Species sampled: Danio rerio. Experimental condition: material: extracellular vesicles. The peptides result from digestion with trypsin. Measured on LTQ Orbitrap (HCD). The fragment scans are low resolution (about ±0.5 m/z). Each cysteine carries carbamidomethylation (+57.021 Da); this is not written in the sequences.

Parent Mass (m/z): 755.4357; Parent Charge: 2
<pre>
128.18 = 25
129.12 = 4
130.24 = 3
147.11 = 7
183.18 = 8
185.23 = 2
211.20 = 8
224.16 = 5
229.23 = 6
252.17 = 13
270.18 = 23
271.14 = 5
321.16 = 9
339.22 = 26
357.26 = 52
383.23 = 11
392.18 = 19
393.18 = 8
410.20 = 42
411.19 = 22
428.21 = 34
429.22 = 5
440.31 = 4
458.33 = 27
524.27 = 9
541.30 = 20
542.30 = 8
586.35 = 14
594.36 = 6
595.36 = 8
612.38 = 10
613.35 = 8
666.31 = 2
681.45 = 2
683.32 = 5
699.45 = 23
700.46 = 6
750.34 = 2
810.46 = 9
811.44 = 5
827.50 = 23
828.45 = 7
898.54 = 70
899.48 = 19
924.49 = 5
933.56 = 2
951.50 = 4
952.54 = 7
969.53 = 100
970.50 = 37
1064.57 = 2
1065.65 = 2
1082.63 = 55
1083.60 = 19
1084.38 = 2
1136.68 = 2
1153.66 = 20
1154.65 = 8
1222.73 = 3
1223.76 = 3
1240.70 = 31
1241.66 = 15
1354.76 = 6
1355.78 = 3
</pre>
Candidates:
- (+42.01)-LNSALAAQLQTPIK: 0.55
Matched peaks:
y1 147.11
y3 357.26
y4 458.33
y5 586.35
y6 699.45
y7 827.50
y8 898.54
y9 969.53
y10 1082.63
y12 1240.70
y13 1354.76
b2 270.18
b4 428.21
b5 541.30
b6 612.38
b7 683.32
b8 811.44
b9 924.49
y4-H2O 440.31
y6-H2O 681.45
y7-NH3 810.46
y9-H2O 951.50
y9-NH3 952.54
y10-H2O 1064.57
y10-NH3 1065.65
b2-H2O 252.17
b4-H2O 410.20
b5-NH3 524.27
b6-H2O 594.36
b6-NH3 595.36
b7-NH3 666.31
a1 128.18
b3-H2O or y3-H2O 339.22
y11 or b11 1153.66
b4+i 429.22
b5+i 542.30
y6+i 700.46
y7+i 828.45
y8+i 899.48
y9+i 970.50
y10+i 1083.60
y12+i 1241.66
y13+i 1355.78